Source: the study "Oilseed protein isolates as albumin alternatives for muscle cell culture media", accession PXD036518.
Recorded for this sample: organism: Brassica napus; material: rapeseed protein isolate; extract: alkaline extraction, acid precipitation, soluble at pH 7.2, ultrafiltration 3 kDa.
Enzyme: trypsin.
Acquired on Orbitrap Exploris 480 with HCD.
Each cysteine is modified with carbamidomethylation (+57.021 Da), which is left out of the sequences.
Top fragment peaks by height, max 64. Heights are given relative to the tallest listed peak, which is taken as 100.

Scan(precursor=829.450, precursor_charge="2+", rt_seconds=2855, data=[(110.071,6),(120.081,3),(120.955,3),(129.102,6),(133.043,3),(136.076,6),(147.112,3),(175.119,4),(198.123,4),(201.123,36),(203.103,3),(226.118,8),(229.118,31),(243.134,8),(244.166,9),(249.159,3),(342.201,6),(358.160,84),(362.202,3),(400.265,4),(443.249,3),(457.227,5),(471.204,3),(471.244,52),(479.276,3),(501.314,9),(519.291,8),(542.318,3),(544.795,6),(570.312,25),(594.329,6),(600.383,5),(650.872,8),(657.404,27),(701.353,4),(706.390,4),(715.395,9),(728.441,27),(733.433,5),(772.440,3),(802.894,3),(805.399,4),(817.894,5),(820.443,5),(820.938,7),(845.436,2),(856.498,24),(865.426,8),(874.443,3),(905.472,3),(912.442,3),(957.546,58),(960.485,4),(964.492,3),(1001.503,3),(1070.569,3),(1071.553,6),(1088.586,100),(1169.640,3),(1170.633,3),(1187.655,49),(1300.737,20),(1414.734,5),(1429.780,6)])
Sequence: DIELVMTQAGVTRPK (confidence 99%)
Matched intensity: 86%
Labelled peaks:
ion	m/z
y10	1088.586
b3	358.160
y9	957.546
b4	471.244
y11	1187.655
a2	201.123
b2	229.118
y6	657.404
y7	728.441
b5	570.312
y8	856.498
y12	1300.737
y4	501.314
y13++	715.395
y2	244.166
internal IE	243.134
y12++	650.872
parent-NH3++	820.938
y10++	544.795
y13	1429.780
y10-NH3	1071.553
y11++	594.329
internal ELV	342.201
y1-H2O	129.102
b13	1414.734
parent-H2O++	820.443
y5	600.383
y3	400.265
b6	701.353
y13-H2O++	706.390
a5	542.318
a4	443.249
y10-H2O	1070.569
b8-H2O	912.442
y1	147.112
y11-NH3	1170.633
y9++	479.276
y11-H2O	1169.640
b9	1001.503